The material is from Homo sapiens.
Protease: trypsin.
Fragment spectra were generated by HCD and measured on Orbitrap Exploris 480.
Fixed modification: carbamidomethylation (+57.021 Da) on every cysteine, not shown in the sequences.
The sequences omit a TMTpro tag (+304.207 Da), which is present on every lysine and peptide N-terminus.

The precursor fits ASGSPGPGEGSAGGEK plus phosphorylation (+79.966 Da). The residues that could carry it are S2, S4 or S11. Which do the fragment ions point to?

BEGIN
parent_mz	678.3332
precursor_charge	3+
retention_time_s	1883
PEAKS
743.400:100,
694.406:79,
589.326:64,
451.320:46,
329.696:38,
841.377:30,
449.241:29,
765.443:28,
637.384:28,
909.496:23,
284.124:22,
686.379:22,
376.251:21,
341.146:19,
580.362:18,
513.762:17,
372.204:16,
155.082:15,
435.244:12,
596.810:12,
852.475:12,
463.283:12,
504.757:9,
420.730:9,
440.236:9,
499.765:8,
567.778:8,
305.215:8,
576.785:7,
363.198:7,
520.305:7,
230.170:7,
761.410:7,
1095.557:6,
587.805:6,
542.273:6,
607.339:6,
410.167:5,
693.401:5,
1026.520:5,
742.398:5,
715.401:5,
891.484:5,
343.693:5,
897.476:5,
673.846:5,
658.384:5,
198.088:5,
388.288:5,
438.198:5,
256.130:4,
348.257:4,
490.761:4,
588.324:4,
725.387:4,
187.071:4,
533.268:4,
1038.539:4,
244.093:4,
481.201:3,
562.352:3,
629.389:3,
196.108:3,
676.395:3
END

The answer is S4, corresponding to ASGS[+79.9663]PGPGEGSAGGEK. The assignment to S4 agrees with b2 at 463.283 and b3 at 520.305, while the assignment to S2 does not. Supporting ion data: y10^2 at 596.810, b6 at 841.377 and y7 at 909.496. Fit: S4, not S11.

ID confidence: 99%
Peaks accounted for: 451.320: y1 | 580.362: y2 | 637.384: y3 | 694.406: y4 | 765.443: y5 | 852.475: y6 | 909.496: y7 | 1038.539: y8 | 1095.557: y9 | 596.810: y10^2 | 673.846: y12^2 | 376.251: b1 | 463.283: b2 | 520.305: b3 | 841.377: b6 | 562.352: y2-H2O | 676.395: y4-H2O | 891.484: y7-H2O | 587.805: y10-H2O^2 | 589.326: b4-H3PO4 | 686.379: b5-H3PO4 | 743.400: b6-H3PO4 | 897.476: b8-H3PO4 | 1026.520: b9-H3PO4 | 348.257: a1 | 155.082: internal-PG | 187.071: internal-GE | 244.093: internal-GEG | 284.124: internal-PGE | 341.146: internal-GPGE | 438.198: internal-PGPGE | 305.215: intact tag